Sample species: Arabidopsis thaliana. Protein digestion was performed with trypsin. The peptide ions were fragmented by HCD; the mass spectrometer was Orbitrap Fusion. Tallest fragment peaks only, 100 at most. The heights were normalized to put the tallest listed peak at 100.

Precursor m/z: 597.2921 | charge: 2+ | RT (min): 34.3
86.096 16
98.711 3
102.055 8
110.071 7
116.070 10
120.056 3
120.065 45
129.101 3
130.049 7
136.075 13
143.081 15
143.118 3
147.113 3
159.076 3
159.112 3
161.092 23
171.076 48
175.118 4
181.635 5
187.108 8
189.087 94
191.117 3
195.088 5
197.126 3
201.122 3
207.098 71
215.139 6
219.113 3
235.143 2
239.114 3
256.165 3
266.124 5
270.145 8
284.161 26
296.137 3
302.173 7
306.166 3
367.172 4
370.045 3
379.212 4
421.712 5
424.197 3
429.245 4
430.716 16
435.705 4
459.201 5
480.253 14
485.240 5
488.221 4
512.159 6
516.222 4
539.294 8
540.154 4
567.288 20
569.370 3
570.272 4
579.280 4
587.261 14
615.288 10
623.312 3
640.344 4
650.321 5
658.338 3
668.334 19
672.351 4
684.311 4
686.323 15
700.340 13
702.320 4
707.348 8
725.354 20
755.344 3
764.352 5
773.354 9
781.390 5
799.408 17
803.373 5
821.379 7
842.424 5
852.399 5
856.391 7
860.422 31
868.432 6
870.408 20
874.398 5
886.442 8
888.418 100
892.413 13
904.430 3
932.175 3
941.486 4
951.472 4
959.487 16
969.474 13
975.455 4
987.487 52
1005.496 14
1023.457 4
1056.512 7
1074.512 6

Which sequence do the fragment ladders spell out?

The precursor at m/z 597.2921 with charge 2+ has a neutral mass of 1192.570 Da.

y series, read from the C-terminus, beginning at water plus a proton (19.018):
y1 120.065: +101.047 = T
y2 207.098: +87.033 = S
y3 306.166: +99.068 = V
y 764.352: +458.186 = a stretch of undetermined residues
y 821.379: +57.027 = G
y 892.413: +71.034 = A
y 1005.496: +113.083 = L/I
The last y ion falls 188.08 short of MH+, which corresponds to maybe G + M, or S + T; order not shown

Series: b; read from: N-terminus; start: a proton (1.007):
b2 189.087: +188.080 = maybe G + M, or S + T; order not shown
b3 302.173: +113.086 = L/I
b 567.288: +265.115 = maybe H + Q; order not shown
b 668.334: +101.046 = T
b 725.354: +57.020 = G
b 888.418: +163.064 = Y
b 987.487: +99.069 = V
b 1074.512: +87.025 = S
Remaining mass between the last b ion and MH+ - H2O: 101.05 = T

Given the precursor mass, the b ion at 567.288 and the y ion at 764.352 break bonds that are 137.06 apart: H

Together the steps give [gap 188.080]LAGHTGYVST, with each open stretch written as its mass. L is written for L/I.

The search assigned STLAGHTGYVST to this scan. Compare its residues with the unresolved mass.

ST accounts for the 188.080 gap (calc. 188.080).
Peptide mass: 1192.572 Da (calculated).

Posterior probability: 0.99
What each peak is:
imm. L/I 86.096
y1-H2O 102.055
imm. H 110.071
y1 120.065
imm. Y 136.075
TG internal 159.076
VS-CO internal 159.112
a2 161.092
b2-H2O 171.076
VS internal 187.108
b2 189.087
GH internal 195.088
TL-H2O internal 197.126
y2 207.098
TL internal 215.139
HT internal 239.114
AGH internal 266.124
b3-H2O 284.161
GHT internal 296.137
b3 302.173
y3 306.166
AGHT internal 367.172
b9-H2O 2+ 435.705
b10-H2O 2+ 485.240
a6 539.294
b6 567.288
a7 640.344
b7-H2O 650.321
b7 668.334
b8-H2O 707.348
b8 725.354
y7 764.352
y8-H2O 803.373
y8 821.379
a9 860.422
b9-H2O 870.408
y9-H2O 874.398
b9 888.418
y9 892.413
a10 959.487
b10-H2O 969.474
b10 987.487
y10 1005.496
b11-H2O 1056.512
b11 1074.512